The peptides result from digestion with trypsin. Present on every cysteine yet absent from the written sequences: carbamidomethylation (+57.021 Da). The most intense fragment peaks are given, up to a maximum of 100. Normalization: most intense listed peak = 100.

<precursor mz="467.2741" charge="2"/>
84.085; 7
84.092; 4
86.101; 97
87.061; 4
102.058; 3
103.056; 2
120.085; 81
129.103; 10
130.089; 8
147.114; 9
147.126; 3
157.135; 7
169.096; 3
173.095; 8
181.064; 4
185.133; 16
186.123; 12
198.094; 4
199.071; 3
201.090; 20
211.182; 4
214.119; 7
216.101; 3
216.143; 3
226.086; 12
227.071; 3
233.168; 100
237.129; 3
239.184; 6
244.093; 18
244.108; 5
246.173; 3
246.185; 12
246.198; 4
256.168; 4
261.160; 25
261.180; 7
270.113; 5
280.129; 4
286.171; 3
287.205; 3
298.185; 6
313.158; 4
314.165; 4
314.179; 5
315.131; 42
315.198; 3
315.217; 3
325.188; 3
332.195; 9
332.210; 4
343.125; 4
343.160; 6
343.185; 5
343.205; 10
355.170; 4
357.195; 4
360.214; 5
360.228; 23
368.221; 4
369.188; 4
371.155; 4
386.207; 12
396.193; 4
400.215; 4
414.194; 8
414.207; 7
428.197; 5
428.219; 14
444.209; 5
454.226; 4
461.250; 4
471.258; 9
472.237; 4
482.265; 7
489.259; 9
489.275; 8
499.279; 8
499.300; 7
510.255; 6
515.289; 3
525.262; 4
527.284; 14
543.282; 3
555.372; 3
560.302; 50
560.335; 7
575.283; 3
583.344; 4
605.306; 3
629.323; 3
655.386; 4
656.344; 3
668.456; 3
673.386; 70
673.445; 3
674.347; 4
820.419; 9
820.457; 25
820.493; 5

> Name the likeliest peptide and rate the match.
IFLAENVK (very strong)

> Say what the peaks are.
147.114 (y1 +K); 246.185 (y2 +V); 360.228 (y3 +N); 489.259 (y4 +E); 560.302 (y5 +A); 673.386 (y6 +L); 820.457 (y7 +F); 261.160 (b2 +IF); 129.103 (y1-H2O); 130.089 (y1-NH3); 471.258 (y4-H2O); 472.237 (y4-NH3); 543.282 (y5-NH3); 655.386 (y6-H2O); 233.168 (a2); 315.131 (internal AEN); 332.195 (internal FLA); 343.160 (internal ENV)

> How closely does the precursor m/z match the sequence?
Taking 467.2738 as the calculated m/z, the error equals +0.6 ppm.

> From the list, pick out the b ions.
b2.

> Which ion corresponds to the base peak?
m/z 233.168 is a2: the first 2 residues (IF), charge 1+, minus CO.